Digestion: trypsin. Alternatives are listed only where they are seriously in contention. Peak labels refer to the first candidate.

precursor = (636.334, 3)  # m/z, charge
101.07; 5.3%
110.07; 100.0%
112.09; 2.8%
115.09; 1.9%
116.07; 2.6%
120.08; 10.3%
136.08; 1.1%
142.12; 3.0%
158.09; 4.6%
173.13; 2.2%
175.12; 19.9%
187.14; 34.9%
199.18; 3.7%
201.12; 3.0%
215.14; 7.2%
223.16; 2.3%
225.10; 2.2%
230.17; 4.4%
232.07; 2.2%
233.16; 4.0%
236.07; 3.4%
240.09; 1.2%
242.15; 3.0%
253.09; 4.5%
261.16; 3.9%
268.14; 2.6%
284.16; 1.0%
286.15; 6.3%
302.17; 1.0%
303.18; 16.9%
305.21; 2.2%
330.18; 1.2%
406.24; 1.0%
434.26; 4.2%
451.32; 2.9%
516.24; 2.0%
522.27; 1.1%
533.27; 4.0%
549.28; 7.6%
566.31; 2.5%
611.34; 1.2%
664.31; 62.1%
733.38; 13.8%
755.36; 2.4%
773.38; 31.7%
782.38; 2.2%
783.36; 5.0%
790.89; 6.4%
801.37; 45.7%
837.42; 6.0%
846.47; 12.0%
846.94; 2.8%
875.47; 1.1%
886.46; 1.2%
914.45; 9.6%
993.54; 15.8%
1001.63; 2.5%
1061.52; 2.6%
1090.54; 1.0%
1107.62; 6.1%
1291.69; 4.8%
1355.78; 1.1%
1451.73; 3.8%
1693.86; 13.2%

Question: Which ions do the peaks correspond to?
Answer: y1 (175.12), y2 (303.18), y4 (533.27), y6 (733.38), y7 (846.47), y8 (993.54), b1 (434.26), b2 (549.28), b3 (664.31), b4 (801.37), b5 (914.45), b6 (1061.52), y1-NH3 (158.09), y2-NH3 (286.15), y4-NH3 (516.24), b4-H2O (783.36), a4 (773.38), a5 (886.46), LS-CO internal (173.13), LT-CO internal (187.14), LS internal (201.12), LT internal (215.14), DH-CO internal (225.10), LF-CO internal (233.16), DH internal (253.09), LF internal (261.16), SLT-H2O internal (284.16), SLT internal (302.17), imm Q (101.07), imm H (110.07), imm R-NH3 (112.09), imm F (120.08), whole tag (305.21)

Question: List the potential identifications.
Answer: [TMTpro]-EN[Deamidated]DHLFLSLTEQR
Estimated probability: 0.99

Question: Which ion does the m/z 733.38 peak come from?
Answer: The peak at m/z 733.38 is assigned to y6, which represents the last 6 residues (SLTEQR), charge 1+.

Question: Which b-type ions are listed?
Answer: b1, b2, b3, b4, b5 and b6.